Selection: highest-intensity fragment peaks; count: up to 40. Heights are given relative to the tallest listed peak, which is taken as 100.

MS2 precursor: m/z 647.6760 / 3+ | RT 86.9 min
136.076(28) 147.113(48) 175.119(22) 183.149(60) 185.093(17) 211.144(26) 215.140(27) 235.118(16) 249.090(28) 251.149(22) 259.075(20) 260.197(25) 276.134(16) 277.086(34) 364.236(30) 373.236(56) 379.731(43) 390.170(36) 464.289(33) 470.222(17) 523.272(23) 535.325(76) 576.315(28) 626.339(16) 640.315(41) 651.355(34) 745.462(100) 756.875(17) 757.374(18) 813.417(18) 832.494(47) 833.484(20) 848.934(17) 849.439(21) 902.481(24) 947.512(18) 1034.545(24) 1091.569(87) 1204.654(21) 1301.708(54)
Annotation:
mz,ion
147.11,y1
260.20,y2
464.29,y4
535.33,y5
745.46,y7
373.24,y7(2+)
832.49,y8
947.51,y9
1034.55,y10
1091.57,y11
1204.65,y12
1301.71,y13
651.36,y13(2+)
277.09,b2
390.17,b3
640.32,b5
259.08,b2-H2O
576.32,b5-CH4SO
249.09,a2
183.15,int(PL-CO)
185.09,int(SP)
211.14,int(PL)
235.12,int(HP)
251.15,int(LH)
276.13,int(AGF)
364.24,int(LLH)
470.22,int(PLGSD)
Candidate peptides:
1. M[+15.9949]ELLHPLGSDSPIAGFLK 99%
Calculated monoisotopic mass: 1940.0077 Da; Bond coverage: 13 of 17; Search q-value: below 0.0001; From protein: Methylmalonyl-CoA epimerase, mitochondrial (MCEE, Q2KIZ3); Location: 95-112; Taxon: Bos taurus; Measured neutral mass: 1940.006 Da

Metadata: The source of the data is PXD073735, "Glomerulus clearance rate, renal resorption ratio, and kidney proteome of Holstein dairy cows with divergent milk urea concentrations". Origin (species): Bos taurus. Sample conditions: strain: German Holstein; material: kidney cortex and medulla; medium: total mixed ration, 15% crude protein. Peptides were generated by digestion with trypsin. The instrument used was Q Exactive HF.